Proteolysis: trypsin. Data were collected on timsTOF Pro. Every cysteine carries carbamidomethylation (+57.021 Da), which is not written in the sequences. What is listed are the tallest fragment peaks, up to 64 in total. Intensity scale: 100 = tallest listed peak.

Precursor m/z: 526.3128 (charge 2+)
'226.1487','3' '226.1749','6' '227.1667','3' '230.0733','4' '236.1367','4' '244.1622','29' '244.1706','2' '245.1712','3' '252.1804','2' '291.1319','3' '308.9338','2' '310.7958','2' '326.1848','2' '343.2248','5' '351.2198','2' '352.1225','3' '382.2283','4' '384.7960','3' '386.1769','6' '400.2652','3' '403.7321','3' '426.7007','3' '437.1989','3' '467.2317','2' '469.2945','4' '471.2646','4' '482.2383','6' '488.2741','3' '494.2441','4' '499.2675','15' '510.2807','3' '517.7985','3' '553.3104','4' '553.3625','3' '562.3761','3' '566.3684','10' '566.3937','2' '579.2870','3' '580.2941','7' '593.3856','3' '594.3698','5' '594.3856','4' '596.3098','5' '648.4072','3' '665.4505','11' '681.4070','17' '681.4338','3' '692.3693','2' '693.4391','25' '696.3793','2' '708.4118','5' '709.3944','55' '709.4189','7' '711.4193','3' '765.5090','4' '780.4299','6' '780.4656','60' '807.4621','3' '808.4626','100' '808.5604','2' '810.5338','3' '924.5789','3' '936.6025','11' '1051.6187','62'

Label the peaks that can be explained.
y2 +PK	244.1622
y5 +PIV	553.3625
y8 +NRL	936.6025
b2 +DN	230.0733
b3 +R	386.1769
b4 +L	499.2675
b5 +P	596.3098
b6 +I	709.3944
b7 +V	808.4626
b4-17	482.2383
b5-17	579.2870
b6-17	692.3693
a4	471.2646
a7	780.4656
precursor-17(2+)	517.7985
precursor	1051.6187

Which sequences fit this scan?
* DNRLPIVPK (very strong)

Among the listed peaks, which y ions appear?
y2, y5 and y8.

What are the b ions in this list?
b2, b3, b4, b5, b6 and b7.

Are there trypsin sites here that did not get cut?
It contains 1, located after R3.